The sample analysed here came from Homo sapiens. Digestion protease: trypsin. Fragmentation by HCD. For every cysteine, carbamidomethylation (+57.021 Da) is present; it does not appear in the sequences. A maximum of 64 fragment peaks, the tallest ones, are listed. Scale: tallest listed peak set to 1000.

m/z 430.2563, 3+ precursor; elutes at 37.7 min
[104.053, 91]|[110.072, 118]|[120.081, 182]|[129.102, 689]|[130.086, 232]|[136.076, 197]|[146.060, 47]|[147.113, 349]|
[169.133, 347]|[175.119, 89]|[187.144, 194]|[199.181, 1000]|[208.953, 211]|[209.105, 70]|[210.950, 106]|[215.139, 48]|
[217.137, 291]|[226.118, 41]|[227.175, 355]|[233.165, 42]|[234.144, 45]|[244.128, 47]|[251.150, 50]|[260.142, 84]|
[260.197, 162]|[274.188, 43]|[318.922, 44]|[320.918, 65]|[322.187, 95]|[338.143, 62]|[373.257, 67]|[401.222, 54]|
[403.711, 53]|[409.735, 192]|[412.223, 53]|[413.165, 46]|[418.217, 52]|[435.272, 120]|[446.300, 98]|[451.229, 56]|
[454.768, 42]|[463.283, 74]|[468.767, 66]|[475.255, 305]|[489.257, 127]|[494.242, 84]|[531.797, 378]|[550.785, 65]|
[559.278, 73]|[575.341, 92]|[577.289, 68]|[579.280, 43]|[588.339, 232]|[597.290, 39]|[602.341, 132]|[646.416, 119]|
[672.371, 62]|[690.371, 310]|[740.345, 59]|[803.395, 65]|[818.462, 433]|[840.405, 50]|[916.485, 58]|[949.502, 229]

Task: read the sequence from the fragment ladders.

The precursor is at m/z 430.2563, its charge is 3+, and its neutral mass is 1287.747 Da.

We read the y series from the C-terminus, starting from water plus a proton (19.018):
y1 147.113: +128.095 = K
y2 260.197: +113.084 = L/I
y4 446.300: +186.103 = tentatively S + V, order unknown
y5 575.341: +129.041 = E
y6 690.371: +115.030 = D
y7 818.462: +128.091 = K
y8 949.502: +131.040 = M
The last y ion falls 339.25 short of MH+, which corresponds to unidentified residues

Sequence with mass gaps: [339.25 Da]MKDE[186.103 Da]LK. Read L as L or I.

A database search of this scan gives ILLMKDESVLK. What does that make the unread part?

339.25 Da is ILL, whose residues add up to 339.252.
186.103 Da is SV, whose residues add up to 186.100.
Its calculated mass is 1287.747 Da, and the precursor gives 1287.747.

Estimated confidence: 0.99
Interpreted peaks:
147.113	y1
260.197	y2
446.300	y4
575.341	y5
690.371	y6
818.462	y7
409.735	y7^2+
949.502	y8
475.255	y8^2+
531.797	y9^2+
588.339	y10^2+
227.175	b2
129.102	y1-H2O
130.086	y1-NH3
215.139	y4-NH3^2+
401.222	y7-NH3^2+
199.181	a2
244.128	KD internal
260.142	MK internal
104.053	immonium M